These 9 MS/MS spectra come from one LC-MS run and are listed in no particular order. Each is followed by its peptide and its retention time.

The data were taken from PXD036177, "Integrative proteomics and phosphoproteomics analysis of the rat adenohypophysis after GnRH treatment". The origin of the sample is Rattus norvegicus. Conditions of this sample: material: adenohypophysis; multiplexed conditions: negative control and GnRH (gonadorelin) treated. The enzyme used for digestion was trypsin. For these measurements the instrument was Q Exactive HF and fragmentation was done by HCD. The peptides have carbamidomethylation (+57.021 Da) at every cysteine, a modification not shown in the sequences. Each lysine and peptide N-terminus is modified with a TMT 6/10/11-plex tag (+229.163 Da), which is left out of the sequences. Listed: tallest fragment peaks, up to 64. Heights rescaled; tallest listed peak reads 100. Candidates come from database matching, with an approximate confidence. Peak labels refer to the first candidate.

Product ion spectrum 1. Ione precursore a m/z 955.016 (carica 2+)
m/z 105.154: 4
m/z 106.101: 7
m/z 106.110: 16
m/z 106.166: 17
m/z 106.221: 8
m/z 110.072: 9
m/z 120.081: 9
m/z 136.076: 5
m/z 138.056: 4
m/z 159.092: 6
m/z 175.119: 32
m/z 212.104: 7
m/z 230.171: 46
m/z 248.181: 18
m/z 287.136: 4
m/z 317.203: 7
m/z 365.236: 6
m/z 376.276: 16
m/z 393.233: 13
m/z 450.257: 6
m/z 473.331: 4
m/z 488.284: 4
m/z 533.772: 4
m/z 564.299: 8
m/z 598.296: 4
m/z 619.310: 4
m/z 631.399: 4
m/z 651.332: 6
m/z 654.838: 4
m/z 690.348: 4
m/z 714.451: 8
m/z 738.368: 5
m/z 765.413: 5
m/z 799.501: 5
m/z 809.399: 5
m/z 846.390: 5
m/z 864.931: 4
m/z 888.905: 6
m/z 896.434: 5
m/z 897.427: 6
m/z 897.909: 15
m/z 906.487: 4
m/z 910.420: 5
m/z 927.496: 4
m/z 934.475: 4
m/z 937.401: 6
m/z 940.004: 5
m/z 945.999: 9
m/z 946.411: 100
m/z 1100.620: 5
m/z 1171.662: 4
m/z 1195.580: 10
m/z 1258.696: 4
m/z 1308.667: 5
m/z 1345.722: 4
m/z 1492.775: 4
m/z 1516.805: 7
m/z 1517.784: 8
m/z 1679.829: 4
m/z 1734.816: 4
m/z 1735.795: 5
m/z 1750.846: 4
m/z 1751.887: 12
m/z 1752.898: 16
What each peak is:
175.119  y1 +R
488.284  y4 +AIE
714.451  y6 +IL
1100.620  y10
1171.662  y11 +A
1258.696  y12 +S
1345.722  y13 +S
1516.805  y15 +GN
393.233  b1 +Y
450.257  b2 +G
564.299  b3 +N
651.332  b4 +S
738.368  b5 +S
809.399  b6 +A
896.434  b7 +S
1195.580  b10 +GIE
1308.667  b11 +I
1492.775  b13 +LA
287.136  y2-NH3
365.236  a1
945.999  prec-H2O 2+
136.076  Imm-Y
230.171  intact tag
Sequence: YGNSSASGIEILAIER
Chance of being right: 99%
RT (min): 46.1

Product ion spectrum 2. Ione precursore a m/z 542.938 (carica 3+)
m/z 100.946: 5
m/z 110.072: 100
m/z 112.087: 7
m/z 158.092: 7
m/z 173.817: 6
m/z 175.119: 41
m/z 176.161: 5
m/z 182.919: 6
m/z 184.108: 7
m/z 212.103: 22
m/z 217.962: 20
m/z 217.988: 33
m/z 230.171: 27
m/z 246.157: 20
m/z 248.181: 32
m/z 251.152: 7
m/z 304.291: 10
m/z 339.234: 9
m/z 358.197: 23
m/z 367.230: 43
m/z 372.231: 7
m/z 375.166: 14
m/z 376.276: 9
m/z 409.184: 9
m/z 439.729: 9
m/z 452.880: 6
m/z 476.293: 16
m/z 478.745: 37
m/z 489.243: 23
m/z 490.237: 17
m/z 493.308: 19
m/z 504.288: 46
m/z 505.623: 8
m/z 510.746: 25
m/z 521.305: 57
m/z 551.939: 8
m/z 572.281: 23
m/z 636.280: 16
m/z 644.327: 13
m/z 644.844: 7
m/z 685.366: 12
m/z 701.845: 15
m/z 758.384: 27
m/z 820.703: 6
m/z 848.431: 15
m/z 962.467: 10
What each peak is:
175.119  y1 +R
489.243  y4 +ANE
636.280  y5 +M[+15.9949]
367.230  b1 +H
504.288  b2 +H
358.197  b4 2+ +PN
439.729  b5 2+ +Y
158.092  y1-NH3
572.281  y5-CH4SO
685.366  y6-CH4SO
848.431  y7-CH4SO
962.467  y8-CH4SO
339.234  a1
476.293  a2
375.166  int PNY
110.072  Imm-H
112.087  Imm-R-NH3
230.171  intact tag
Sequence: HHPNYLM[+15.9949]ANER
Chance of being right: 99%
RT (min): 10.4

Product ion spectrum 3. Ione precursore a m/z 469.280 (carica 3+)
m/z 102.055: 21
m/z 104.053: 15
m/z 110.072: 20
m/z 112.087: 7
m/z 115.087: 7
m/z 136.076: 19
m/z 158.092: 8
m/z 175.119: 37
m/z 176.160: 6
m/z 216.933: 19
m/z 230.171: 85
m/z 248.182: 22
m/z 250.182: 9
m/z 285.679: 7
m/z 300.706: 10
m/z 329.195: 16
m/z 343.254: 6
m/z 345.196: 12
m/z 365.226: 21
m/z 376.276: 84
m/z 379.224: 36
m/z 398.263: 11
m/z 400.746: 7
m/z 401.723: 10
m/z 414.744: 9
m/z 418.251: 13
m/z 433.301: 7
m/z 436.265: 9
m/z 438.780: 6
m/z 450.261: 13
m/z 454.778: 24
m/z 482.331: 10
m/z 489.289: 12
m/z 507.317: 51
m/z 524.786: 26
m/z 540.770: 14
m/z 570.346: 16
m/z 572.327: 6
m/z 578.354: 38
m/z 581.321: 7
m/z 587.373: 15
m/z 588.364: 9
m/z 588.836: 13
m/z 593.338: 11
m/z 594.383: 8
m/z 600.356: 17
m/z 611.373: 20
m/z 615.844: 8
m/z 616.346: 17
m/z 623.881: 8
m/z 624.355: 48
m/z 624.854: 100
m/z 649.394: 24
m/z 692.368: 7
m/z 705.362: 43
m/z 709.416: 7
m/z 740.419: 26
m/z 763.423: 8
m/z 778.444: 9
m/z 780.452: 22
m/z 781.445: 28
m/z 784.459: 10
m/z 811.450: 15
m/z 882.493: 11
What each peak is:
376.276  y1 +K
507.317  y2 +M
578.354  y3 +A
649.394  y4 +A
343.254  b1 +L
250.182  b2 2+ +R
379.224  b4 2+ +EE
414.744  b5 2+ +A
450.261  b6 2+ +A
482.331  b2-NH3
611.373  b3-NH3
740.419  b4-NH3
811.450  b5-NH3
882.493  b6-NH3
102.055  Imm-E
104.053  Imm-M
112.087  Imm-R-NH3
230.171  intact tag
Sequence: LREEAAMK
Chance of being right: 99%
RT (min): 21.9

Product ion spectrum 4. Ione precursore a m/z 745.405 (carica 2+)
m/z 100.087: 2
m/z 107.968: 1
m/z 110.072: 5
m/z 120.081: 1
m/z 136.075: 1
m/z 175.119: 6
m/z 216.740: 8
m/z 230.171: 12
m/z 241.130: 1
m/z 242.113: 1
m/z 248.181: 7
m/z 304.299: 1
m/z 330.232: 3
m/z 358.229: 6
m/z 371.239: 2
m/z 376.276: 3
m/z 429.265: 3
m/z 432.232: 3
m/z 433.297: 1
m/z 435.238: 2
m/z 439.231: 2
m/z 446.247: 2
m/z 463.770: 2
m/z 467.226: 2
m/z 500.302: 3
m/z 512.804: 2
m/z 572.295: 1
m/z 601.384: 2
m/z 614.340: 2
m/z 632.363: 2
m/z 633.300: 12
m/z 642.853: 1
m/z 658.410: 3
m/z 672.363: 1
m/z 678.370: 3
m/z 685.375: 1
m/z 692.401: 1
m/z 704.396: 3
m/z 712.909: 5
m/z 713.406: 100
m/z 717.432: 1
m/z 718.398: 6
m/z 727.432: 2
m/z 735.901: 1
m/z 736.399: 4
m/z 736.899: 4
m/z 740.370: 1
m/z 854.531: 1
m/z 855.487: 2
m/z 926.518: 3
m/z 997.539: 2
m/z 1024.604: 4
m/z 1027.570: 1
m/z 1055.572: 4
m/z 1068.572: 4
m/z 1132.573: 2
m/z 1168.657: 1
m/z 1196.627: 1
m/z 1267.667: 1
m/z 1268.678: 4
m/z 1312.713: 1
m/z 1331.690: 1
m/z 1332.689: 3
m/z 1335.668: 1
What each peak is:
175.119  y1 +R
435.238  y3 +LM[+15.9949]
1132.573  y11
358.229  b1 +Q
429.265  b2 +A
500.302  b3 +A
614.340  b5 +GG
727.432  b6 +L
855.487  b7 +Q
926.518  b8 +A
1055.572  b9 +E
1168.657  b10 +L
371.239  y3-CH4SO
997.539  y10-CH4SO
1068.572  y11-CH4SO
330.232  a1
1027.570  a9
713.406  prec-CH4SO 2+
736.399  prec-H2O 2+
736.899  prec-NH3 2+
230.171  intact tag
Sequence: QAAGGLQAELM[+15.9949]R
Chance of being right: 99%
RT (min): 28.1

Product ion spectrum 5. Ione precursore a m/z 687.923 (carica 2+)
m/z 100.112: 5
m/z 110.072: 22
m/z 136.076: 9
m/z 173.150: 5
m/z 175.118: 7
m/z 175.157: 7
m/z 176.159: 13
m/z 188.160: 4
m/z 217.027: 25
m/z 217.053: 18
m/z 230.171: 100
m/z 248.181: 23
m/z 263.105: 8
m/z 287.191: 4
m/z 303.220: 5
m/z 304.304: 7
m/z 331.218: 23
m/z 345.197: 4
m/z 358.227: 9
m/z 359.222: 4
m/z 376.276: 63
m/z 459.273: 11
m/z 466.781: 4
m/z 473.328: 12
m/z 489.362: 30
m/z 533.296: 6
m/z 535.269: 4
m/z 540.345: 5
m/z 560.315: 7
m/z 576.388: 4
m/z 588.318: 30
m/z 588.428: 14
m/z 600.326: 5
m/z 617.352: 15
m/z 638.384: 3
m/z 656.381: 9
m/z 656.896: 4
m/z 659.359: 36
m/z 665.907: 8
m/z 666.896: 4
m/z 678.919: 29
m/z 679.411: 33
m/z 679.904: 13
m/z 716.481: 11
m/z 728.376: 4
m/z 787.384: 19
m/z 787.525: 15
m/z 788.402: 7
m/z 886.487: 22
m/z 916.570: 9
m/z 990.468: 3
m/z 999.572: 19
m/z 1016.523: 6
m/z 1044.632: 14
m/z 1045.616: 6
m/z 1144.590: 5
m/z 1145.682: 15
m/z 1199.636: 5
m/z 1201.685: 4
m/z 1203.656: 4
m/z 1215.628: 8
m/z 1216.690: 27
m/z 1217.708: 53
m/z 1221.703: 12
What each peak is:
376.276  y1 +K
489.362  y2 +L
588.428  y3 +V
716.481  y4 +Q
787.525  y5 +A
916.570  y6 +E
1044.632  y7 +Q
331.218  b1 +T
459.273  b2 +Q
588.318  b3 +E
659.359  b4 +A
886.487  b6 +QV
999.572  b7 +L
303.220  a1
678.919  prec-H2O 2+
679.411  prec-NH3 2+
230.171  intact tag
Sequence: TQEAQVLK
Chance of being right: 99%
RT (min): 26.0

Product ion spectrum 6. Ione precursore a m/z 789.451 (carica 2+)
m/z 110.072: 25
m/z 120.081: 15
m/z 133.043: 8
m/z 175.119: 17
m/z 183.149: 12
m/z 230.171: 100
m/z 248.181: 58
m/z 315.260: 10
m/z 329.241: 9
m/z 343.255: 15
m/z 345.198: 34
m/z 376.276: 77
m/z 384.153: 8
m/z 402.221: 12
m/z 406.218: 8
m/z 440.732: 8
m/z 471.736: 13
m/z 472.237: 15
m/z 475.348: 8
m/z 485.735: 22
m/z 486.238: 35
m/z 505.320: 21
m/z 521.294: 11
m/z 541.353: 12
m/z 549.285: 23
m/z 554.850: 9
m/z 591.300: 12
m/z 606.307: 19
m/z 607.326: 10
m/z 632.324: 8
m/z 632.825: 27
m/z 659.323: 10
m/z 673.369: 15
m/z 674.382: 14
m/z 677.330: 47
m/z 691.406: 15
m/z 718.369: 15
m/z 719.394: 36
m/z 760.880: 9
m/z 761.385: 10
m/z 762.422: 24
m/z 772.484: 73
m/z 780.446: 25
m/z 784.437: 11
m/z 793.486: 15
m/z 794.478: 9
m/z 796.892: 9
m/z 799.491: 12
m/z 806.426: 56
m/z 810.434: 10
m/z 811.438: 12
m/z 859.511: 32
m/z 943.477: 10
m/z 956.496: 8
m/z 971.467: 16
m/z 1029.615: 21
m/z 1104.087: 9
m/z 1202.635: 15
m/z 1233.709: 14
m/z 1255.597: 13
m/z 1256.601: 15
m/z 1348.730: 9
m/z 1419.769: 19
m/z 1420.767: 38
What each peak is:
376.276  y1 +K
505.320  y2 +E
772.484  y5 +PGI
859.511  y6 +S
1029.615  y8 +GL
1233.709  y10 +GF
345.198  b1 +D
402.221  b2 +G
549.285  b3 +F
606.307  b4 +G
719.394  b5 +L
806.426  b6 +S
1202.635  b10
521.294  a3
780.446  prec-H2O 2+
120.081  Imm-F
230.171  intact tag
Sequence: DGFGLSPGIEK
Chance of being right: 99%
RT (min): 41.8

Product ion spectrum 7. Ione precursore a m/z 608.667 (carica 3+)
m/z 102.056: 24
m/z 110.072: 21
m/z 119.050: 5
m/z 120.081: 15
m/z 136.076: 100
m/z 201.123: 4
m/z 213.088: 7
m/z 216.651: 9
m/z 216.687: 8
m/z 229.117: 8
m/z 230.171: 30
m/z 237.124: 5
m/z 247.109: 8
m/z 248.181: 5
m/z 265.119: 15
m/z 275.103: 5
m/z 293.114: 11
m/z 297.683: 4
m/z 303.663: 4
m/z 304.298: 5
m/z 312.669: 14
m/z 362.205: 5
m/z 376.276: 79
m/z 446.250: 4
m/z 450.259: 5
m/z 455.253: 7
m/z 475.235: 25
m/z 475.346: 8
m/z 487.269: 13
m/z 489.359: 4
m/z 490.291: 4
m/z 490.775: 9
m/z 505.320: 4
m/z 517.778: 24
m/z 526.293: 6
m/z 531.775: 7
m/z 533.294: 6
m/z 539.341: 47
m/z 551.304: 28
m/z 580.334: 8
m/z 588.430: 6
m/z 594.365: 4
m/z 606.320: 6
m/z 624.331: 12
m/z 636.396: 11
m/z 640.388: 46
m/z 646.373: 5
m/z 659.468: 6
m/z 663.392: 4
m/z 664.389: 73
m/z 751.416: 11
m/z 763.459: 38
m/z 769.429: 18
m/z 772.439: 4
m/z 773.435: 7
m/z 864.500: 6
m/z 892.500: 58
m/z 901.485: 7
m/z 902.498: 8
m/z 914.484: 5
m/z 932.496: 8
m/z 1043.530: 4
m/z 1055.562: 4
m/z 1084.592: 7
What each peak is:
376.276  y1 +K
539.341  y2 +Y
640.388  y3 +T
769.429  y4 +E
932.496  y5 +Y
450.259  b2 +GY
551.304  b3 +T
664.389  b4 +L
763.459  b5 +V
892.500  b6 +E
1055.562  b7 +Y
751.416  y4-H2O
914.484  y5-H2O
1043.530  y6-H2O
533.294  b3-H2O
646.373  b4-H2O
636.396  a4
864.500  a6
201.123  int VE-CO
229.117  int VE
237.124  int YT-CO
247.109  int YT-H2O
265.119  int YT
275.103  int EY-H2O
293.114  int EY
102.056  Imm-E
136.076  Imm-Y
230.171  intact tag
Sequence: GYTLVEYETYK
Chance of being right: 99%
RT (min): 43.3

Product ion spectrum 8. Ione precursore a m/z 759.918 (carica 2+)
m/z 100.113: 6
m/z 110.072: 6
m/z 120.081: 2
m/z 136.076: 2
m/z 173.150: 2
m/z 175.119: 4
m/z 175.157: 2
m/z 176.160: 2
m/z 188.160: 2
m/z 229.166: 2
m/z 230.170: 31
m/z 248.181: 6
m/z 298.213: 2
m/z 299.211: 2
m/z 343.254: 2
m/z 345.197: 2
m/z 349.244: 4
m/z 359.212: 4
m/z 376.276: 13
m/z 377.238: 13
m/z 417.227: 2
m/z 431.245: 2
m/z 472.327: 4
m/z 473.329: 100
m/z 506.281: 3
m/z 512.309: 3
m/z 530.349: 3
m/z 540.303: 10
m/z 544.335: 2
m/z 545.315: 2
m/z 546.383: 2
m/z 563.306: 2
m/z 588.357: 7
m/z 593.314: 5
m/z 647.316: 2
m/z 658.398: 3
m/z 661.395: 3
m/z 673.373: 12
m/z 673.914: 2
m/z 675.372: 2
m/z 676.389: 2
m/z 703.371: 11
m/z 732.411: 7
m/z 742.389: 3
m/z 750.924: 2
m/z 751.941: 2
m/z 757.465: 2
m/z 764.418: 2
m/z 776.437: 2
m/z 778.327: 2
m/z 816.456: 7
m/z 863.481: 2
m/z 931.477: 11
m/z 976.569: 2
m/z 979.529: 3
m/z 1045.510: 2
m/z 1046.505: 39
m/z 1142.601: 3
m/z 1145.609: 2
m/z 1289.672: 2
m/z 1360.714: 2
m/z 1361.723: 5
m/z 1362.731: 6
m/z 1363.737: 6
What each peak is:
376.276  y1 +K
473.329  y2 +P
588.357  y3 +D
979.529  y6 +YID
1142.601  y7 +Y
377.238  b1 +F
540.303  b2 +Y
703.371  b3 +Y
816.456  b4 +I
931.477  b5 +D
1046.505  b6 +D
349.244  a1
512.309  a2
675.372  a3
120.081  Imm-F
136.076  Imm-Y
230.170  intact tag
Sequence: FYYIDDPK
Chance of being right: 99%
RT (min): 43.7

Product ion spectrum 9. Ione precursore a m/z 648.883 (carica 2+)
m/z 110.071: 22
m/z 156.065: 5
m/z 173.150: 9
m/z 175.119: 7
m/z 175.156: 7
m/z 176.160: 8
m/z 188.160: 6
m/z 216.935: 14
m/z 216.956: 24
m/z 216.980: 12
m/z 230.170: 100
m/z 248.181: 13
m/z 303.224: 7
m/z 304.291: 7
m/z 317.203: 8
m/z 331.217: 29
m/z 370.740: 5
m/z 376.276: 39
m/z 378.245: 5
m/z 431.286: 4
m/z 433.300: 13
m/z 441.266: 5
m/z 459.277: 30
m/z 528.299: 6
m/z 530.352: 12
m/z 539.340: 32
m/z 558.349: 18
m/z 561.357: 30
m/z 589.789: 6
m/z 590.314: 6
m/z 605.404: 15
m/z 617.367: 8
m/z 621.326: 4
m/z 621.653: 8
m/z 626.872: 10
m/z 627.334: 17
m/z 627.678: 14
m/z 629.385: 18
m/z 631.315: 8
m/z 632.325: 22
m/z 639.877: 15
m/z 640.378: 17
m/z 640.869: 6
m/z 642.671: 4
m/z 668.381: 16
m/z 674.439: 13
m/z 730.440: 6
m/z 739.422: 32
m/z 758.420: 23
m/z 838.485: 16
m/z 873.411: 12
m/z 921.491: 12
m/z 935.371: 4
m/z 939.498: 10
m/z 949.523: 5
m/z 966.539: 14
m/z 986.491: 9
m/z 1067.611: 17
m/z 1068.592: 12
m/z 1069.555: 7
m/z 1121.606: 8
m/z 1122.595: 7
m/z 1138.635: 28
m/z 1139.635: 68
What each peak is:
376.276  y1 +K
539.340  y2 +Y
668.381  y3 +E
739.422  y4 +A
838.485  y5 +V
966.539  y6 +Q
331.217  b1 +T
459.277  b2 +Q
558.349  b3 +V
629.385  b4 +A
758.420  b5 +E
921.491  b6 +Y
949.523  y6-NH3
441.266  b2-H2O
303.224  a1
431.286  a2
530.352  a3
639.877  prec-H2O 2+
640.378  prec-NH3 2+
230.170  intact tag
Sequence: TQVAEYK
Chance of being right: 99%
RT (min): 23.5